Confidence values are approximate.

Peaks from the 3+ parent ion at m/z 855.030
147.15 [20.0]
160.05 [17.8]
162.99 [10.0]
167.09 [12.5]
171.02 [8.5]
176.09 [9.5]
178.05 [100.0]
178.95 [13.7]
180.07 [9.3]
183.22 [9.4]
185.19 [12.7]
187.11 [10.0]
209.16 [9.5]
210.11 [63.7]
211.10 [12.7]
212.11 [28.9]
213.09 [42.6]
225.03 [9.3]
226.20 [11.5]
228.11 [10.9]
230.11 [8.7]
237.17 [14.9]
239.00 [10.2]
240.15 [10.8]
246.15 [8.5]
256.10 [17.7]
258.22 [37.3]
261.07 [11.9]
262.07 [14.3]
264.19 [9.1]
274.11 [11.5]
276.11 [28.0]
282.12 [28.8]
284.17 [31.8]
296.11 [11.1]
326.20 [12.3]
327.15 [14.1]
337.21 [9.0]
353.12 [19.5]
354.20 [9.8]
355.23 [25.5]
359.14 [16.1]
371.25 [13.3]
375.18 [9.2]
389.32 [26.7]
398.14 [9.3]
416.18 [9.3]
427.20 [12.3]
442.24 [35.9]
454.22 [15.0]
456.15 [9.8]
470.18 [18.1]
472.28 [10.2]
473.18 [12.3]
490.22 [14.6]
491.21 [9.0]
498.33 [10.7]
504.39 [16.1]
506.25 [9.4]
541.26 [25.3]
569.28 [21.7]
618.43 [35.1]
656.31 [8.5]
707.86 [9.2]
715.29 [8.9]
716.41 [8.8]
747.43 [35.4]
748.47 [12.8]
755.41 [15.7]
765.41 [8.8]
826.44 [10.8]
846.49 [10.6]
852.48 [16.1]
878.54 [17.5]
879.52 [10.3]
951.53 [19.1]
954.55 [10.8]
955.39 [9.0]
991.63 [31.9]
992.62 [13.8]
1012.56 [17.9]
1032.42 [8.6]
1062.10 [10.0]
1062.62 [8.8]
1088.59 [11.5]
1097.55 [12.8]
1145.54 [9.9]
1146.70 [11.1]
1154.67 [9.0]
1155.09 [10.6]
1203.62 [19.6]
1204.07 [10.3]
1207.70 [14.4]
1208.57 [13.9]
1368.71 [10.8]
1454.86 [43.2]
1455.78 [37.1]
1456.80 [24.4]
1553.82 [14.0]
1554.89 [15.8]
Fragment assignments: 147.15 [y1] | 276.11 [y2] | 389.32 [y3] | 504.39 [y4] | 618.43 [y5] | 747.43 [y6] | 878.54 [y7] | 991.63 [y8] | 1207.70 [y10] | 1454.86 [y12] | 1553.82 [y13] | 954.55 [y16++] | 1154.67 [y20++] | 256.10 [b2] | 371.25 [b3] | 442.24 [b4] | 541.26 [b5] | 656.31 [b6] | 258.22 [y2-H2O] | 353.12 [b3-H2O] | 228.11 [a2] | 748.47 [y6 isotope] | 879.52 [y7 isotope] | 992.62 [y8 isotope] | 1455.78 [y12 isotope] | 1554.89 [y13 isotope]
Rank 1: (+57.02)-TPDAVDGC(+57.02)HVSC(+57.02)SELMENDIEK
ID confidence: likely
Measured neutral mass: 2562.068 Da

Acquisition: Protease for the digest: trypsin. Fragment ions were generated by HCD. Fragment masses are of low resolution, good to about 0.5 m/z.